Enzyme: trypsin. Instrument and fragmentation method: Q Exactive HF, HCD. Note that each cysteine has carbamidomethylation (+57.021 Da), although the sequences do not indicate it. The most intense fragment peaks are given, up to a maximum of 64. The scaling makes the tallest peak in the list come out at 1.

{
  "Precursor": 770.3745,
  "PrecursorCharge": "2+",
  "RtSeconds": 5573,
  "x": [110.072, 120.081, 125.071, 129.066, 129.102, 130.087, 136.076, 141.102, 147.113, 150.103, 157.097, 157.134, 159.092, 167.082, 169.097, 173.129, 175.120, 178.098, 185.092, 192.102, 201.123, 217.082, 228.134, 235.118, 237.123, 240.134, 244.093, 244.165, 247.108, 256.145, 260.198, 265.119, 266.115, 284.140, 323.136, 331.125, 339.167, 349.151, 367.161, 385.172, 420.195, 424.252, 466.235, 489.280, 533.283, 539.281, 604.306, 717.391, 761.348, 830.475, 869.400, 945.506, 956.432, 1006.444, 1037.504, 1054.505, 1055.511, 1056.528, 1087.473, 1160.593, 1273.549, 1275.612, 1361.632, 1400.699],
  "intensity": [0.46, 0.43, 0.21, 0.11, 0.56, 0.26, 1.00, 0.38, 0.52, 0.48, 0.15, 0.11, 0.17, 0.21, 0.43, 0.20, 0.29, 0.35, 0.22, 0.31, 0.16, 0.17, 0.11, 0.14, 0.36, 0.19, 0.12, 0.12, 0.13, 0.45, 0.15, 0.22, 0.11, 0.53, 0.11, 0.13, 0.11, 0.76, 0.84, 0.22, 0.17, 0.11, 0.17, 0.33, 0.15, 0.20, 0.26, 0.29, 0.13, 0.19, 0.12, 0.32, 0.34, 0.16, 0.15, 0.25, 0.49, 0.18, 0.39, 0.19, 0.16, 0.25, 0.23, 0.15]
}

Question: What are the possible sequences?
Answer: YTDSQDLLDSNLR (confidence 0.90)

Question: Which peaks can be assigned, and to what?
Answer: Y immonium (136.076) | y1 (175.120) | a2 (237.123) | b2-18 (247.108) | b2 (265.119) | int. DSQ (331.125) | y4 (489.280) | y5 (604.306) | y6 (717.391) | y7 (830.475) | y8 (945.506) | y9-17 (1056.528) | y10 (1160.593) | y11 (1275.612)